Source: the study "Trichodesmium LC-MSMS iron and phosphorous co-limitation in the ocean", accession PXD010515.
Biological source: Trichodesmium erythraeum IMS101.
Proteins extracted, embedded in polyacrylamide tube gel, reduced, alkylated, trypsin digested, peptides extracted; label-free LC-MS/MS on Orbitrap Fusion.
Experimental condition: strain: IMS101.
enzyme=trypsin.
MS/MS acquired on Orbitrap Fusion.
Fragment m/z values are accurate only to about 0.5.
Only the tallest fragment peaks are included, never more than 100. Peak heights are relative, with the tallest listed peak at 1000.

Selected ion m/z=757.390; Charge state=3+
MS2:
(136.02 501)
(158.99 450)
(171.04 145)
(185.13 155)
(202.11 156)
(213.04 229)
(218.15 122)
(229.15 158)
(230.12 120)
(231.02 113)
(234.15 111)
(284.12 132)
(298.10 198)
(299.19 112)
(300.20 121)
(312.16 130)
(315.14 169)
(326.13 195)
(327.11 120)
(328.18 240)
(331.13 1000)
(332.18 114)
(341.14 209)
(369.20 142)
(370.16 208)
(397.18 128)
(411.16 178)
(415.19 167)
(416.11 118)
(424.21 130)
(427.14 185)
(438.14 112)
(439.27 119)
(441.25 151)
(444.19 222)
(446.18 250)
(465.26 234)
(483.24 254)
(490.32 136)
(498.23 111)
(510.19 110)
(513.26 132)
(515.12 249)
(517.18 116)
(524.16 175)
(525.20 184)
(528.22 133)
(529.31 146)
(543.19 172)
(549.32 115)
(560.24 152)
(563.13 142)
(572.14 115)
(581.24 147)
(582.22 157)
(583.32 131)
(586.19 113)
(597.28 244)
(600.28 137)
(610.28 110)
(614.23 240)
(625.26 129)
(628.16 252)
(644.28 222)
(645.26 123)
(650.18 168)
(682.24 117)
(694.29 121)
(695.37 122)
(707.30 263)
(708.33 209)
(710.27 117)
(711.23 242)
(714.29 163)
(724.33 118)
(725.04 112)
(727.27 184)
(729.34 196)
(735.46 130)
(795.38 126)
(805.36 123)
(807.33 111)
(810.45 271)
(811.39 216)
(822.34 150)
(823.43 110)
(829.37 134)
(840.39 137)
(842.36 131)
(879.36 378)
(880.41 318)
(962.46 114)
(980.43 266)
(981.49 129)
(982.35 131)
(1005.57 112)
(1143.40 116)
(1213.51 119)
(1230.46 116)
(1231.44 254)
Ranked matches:
  SVNSIVEVVISYTGDFNDIAK (98%)
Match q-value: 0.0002
Protein's organism: Trichodesmium erythraeum
Precursor neutral mass: 2269.148 Da
Residues the ladder does not order: S1-V6, V8-I10, A20-K21
Explained peaks:
| m/z | ion |
|---|---|
| 136.02 | Y immonium |
| 158.99 | a2 |
| 218.15 | y2 |
| 331.13 | y3 |
| 370.16 | b4-H2O |
| 446.18 | y4 |
| 483.24 | b5-H2O |
| 543.19 | y5-NH3 |
| 560.24 | y5 |
| 582.22 | b6-H2O |
| 600.28 | b6 |
| 707.30 | y6 |
| 725.04 | b14++ |
| 729.34 | b7 |
| 805.36 | y7-NH3 |
| 822.34 | y7 |
| 879.36 | y8 |
| 980.43 | y9 |
| 981.49 | y9 13C |
| 1143.40 | y10 |
| 1230.46 | y11 |